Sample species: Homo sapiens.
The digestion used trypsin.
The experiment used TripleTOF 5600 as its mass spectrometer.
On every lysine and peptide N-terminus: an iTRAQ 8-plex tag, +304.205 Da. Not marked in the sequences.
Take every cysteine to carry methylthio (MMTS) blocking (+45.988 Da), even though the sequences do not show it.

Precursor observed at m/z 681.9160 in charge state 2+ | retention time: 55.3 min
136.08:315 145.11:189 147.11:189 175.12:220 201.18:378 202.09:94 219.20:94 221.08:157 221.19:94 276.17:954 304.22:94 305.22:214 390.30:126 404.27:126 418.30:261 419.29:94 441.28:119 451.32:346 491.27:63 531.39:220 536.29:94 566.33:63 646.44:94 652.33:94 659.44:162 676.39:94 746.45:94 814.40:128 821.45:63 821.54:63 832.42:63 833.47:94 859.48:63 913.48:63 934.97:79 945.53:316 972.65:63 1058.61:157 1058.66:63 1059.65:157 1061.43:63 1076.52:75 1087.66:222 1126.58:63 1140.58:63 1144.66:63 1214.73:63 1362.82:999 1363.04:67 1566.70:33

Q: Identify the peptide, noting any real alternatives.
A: LLQSLLDTR
Match confidence: 99%
Alternatives: none close

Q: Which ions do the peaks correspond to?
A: 175.12 -> y1; 276.17 -> y2; 945.53 -> y8; 418.30 -> b1; 531.39 -> b2; 659.44 -> b3; 972.65 -> b6; 1087.66 -> b7; 390.30 -> a1; 305.22 -> tag ion

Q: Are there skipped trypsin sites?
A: None present.

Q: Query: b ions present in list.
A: b1, b2, b3, b6 and b7.

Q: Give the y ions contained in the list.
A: y1, y2 and y8.

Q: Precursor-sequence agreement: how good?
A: Using the theoretical m/z of 681.9165, one obtains an error of -0.8 ppm.